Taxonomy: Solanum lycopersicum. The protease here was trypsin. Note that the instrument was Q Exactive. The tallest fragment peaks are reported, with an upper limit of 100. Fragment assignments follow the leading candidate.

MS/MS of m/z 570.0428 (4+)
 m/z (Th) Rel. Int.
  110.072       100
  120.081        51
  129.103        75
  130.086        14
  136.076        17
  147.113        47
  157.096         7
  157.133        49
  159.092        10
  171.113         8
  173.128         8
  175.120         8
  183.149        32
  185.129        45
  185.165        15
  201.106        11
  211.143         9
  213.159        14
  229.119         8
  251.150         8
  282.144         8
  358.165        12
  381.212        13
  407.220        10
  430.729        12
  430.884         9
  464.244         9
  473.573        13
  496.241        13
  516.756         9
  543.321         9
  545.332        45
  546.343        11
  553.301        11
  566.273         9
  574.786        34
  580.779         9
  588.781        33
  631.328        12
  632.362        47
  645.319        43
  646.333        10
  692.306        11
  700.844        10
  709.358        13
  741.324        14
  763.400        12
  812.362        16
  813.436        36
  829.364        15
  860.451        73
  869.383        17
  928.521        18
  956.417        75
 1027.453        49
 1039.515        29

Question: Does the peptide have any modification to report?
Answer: No.

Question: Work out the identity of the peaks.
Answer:
y(1) +K: 147.113
y(5): 545.332
y(6) +S: 632.362
y(7) +M: 763.400
y(8) +P: 860.451
y(8)++: 430.729
b(5): 692.306
b(6) +H: 829.364
b(8) +PL: 1039.515
b(9)++ +H: 588.781
b(10)++ +L: 645.319
b(11)++ +Q: 709.358
y(1)-H2O: 129.103
y(1)-NH3: 130.086
b(11)-NH3++: 700.844
internal PL-CO: 183.149
internal PL: 211.143
internal LH: 251.150
H immonium: 110.072
F immonium: 120.081
W immonium: 159.092

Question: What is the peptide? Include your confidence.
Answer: {"KFDWDHPLHLQPMSPTTVK": 0.99}

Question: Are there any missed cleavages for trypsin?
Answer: 1 found, after K1.

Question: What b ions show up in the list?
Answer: b5, b6, b8, b9, b10 and b11.